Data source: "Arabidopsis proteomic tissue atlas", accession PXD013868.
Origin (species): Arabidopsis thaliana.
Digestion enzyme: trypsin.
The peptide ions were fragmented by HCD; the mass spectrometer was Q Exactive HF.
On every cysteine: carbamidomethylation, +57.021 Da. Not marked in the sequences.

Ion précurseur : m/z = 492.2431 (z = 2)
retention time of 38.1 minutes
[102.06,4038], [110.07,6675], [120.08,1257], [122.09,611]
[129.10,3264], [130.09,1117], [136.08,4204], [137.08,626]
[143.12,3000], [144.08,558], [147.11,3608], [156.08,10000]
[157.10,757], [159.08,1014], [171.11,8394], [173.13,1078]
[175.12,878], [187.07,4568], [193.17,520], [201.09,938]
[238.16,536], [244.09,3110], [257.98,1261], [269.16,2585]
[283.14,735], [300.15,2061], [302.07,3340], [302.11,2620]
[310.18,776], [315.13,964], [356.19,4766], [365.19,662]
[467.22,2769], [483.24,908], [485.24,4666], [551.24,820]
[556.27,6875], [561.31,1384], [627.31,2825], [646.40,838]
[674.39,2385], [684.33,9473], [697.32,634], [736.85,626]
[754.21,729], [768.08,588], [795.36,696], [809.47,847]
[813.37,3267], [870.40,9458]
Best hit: LGEGAAESLH, 99%
Theoretical neutral mass: 982.4720 Da | Bond coverage: 9 of 9 | From protein: Fructose-bisphosphate aldolase 6, cytosolic (FBA6, Q9SJQ9) | Position in protein: 343-352 | Order not shown by the fragments: none
Fragment annotation: 102.06 [E immonium]; 110.07 [H immonium]; 143.12 [a2]; 156.08 [y1]; 159.08 [int GE-CO]; 171.11 [b2]; 187.07 [int GE]; 201.09 [int AE]; 244.09 [int GEG]; 269.16 [y2]; 300.15 [b3]; 315.13 [int GEGA]; 356.19 [y3]; 467.22 [y4-H2O]; 483.24 [precursor-H2O++]; 485.24 [y4]; 556.27 [y5]; 627.31 [y6]; 684.33 [y7]; 697.32 [b8-H2O]; 795.36 [y8-H2O]; 813.37 [y8]; 870.40 [y9]